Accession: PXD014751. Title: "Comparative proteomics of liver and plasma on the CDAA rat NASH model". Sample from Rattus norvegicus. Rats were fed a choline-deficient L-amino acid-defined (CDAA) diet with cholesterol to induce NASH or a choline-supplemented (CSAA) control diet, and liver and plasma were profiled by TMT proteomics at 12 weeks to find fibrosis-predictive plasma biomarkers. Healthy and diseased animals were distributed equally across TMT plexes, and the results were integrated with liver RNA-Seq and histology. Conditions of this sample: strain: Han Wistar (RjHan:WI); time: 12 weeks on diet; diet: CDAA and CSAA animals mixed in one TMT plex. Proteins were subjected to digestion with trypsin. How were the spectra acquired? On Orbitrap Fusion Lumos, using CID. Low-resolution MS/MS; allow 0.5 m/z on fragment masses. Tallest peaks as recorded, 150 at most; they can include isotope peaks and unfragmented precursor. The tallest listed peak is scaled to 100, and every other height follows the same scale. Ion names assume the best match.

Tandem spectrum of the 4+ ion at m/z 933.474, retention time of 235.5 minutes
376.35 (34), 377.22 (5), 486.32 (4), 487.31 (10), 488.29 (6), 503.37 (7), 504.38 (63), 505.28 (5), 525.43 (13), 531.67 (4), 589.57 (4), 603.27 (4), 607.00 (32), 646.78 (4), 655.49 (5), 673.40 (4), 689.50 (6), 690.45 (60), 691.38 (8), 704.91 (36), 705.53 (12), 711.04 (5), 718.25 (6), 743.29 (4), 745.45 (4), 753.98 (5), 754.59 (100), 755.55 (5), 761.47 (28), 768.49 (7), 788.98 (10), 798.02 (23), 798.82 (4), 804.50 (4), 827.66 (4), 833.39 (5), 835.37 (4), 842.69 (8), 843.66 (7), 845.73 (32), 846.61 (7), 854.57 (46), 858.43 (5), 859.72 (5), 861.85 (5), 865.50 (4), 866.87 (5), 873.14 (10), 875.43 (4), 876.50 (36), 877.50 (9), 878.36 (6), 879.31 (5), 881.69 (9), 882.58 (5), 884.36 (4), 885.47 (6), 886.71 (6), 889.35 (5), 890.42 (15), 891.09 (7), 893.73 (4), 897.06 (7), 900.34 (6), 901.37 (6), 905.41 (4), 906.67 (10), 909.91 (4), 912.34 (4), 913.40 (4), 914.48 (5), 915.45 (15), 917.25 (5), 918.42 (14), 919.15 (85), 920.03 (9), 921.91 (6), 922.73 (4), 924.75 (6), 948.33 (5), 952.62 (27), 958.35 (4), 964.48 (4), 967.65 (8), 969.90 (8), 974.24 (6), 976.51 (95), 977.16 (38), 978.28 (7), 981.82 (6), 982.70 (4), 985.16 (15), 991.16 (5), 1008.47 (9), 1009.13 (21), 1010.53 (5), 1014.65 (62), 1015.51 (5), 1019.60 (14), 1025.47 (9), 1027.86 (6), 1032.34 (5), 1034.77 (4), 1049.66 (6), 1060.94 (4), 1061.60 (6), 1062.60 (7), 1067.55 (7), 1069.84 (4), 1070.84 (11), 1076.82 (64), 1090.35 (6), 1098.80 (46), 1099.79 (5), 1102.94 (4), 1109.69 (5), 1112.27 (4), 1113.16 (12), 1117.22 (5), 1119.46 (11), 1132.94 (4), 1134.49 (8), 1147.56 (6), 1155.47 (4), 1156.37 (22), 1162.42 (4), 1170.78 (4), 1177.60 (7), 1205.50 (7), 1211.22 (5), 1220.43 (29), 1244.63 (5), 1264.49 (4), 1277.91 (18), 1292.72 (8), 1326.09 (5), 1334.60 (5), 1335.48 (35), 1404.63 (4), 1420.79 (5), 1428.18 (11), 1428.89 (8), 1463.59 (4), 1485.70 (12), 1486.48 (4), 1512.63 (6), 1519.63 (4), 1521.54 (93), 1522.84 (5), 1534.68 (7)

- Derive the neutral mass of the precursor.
  Computed: 3729.867 Da. Method: (m/z − 1.00728) × 4.

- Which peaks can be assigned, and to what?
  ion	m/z
y1	376.35
y2	504.38
y3	690.45
y4	761.47
y5	876.50
y6	1062.60
y7	1177.60
y9	1420.79
y12^2+	890.42
b5	1049.66
b5^2+	525.43
b6^2+	607.00
b8^2+	704.91
b9^2+	754.59
b10^2+	798.02
b11^2+	854.57
b12^2+	919.15
b13^2+	976.51
b14^2+	1025.47
b15^2+	1098.80
b16^2+	1156.37
b17^2+	1220.43
b18^2+	1277.91
b19^2+	1335.48
b20^2+	1428.18
b21^2+	1485.70
b22^2+	1521.54
y2-NH3	487.31
a4	906.67
y1 iso1	377.22
y2 iso1	505.28
y3 iso1	691.38
y5 iso1	877.50

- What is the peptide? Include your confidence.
  (+229.16)-SFIK(+229.16)DYPVVSIEDPFDQDDWDAWQK(+229.16)
Probability: 0.99
Also possible: -

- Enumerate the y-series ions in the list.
  y1, y2, y3, y4, y5, y6, y7, y9 and y12.

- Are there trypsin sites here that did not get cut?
  Missed sites: 1, after K4.